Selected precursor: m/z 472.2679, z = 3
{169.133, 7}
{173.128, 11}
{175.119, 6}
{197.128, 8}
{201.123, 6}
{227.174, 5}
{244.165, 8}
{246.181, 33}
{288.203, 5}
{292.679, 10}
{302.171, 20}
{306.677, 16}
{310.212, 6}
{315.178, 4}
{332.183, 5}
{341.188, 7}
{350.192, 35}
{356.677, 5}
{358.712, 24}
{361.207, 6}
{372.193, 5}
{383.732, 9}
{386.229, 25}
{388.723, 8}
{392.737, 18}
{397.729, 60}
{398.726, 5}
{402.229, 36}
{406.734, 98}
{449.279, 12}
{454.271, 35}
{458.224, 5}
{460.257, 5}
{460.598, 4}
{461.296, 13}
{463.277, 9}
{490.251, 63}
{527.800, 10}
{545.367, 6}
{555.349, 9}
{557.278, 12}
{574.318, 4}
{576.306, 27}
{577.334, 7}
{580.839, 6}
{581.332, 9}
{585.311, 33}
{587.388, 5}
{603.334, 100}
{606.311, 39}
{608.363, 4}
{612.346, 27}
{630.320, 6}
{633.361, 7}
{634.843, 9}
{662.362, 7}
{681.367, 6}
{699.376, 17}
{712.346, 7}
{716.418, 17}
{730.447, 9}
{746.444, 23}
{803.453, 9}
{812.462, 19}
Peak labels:
- internal SL-CO, 173.128
- internal SL, 201.123
- internal LL, 227.174
- y2, 246.181
- y5^2+, 302.171
- b6^2+, 306.677
- b3, 315.178
- b7-H2O^2+, 341.188
- b7^2+, 350.192
- y6^2+, 358.712
- y3, 361.207
- b8-H2O^2+, 397.729
- y7^2+, 402.229
- b8^2+, 406.734
- b9-H2O^2+, 454.271
- b9^2+, 463.277
- y4, 490.251
- b10^2+, 527.800
- b11-H2O^2+, 576.306
- b11^2+, 585.311
- y5, 603.334
- b6, 612.346
- b12^2+, 634.843
- b7-H2O, 681.367
- b7, 699.376
- y6, 716.418
- y7, 803.453
- b8, 812.462
Peptide matches:
1) TGRPSLSLLEN(deam)VK [99%]
Theoretical neutral mass: 1413.7827 Da | Matched intensity: 69% | Backbone bonds with an ion: 8 of 12

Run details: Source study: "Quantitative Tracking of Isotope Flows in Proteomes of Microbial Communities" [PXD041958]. The proteins had been digested by trypsin. The mass spectrometer used was LTQ Orbitrap Velos, with CID as the fragmentation method.